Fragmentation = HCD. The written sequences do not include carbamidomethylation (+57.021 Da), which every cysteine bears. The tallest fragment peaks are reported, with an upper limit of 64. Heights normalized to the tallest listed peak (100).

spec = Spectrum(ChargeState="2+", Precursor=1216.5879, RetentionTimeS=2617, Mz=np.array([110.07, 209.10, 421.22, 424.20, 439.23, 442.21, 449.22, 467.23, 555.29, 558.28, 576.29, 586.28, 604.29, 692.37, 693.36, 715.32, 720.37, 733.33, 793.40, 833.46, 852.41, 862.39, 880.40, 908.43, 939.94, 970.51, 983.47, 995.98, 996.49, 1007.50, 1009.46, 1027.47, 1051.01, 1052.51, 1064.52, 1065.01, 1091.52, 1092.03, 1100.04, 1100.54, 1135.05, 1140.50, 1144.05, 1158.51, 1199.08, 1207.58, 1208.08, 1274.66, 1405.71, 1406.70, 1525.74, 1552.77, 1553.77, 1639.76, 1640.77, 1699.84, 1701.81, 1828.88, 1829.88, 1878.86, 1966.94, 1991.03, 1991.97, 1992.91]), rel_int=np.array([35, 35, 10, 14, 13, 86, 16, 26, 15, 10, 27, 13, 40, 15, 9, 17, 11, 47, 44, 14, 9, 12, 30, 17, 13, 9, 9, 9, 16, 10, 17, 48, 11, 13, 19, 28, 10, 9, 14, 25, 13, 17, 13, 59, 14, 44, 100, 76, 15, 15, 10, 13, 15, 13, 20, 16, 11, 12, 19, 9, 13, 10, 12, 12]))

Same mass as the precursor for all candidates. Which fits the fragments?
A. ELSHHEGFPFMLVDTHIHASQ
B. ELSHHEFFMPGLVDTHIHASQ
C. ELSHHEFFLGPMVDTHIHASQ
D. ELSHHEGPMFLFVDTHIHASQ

B, which is ELSHHEFFMPGLVDTHIHASQ.

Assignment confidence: very strong
Peak identities: [(1208.08, "precursor-17^2+"), (442.21, "y4"), (1274.66, "y12"), (1158.51, "b9"), (1027.47, "b8"), (733.33, "b6"), (1207.58, "precursor-18^2+"), (793.40, "y7"), (604.29, "b5"), (110.07, "immonium H"), (209.10, "internal-HA"), (880.40, "b7"), (1065.01, "b18^2+ iso1"), (576.29, "a5"), (467.23, "b4"), (1100.54, "b19^2+ iso1"), (1640.77, "b14 iso1"), (1829.88, "y16 iso1"), (1064.52, "b18^2+"), (715.32, "b6-18"), (1140.50, "b9-18"), (1009.46, "b8-18"), (908.43, "y8"), (449.22, "b4-18"), (996.49, "b17^2+ iso1"), (1699.84, "y15"), (1406.70, "y13 iso1"), (1553.77, "y14 iso1"), (555.29, "y5"), (1405.71, "y13"), (424.20, "y4-18"), (1100.04, "b19^2+"), (1552.77, "y14"), (1639.76, "b14"), (586.28, "b5-18"), (439.23, "a4"), (862.39, "b7-18"), (1828.88, "y16"), (1007.50, "y9"), (983.47, "y17^2+"), (995.98, "b17^2+"), (852.41, "a7")]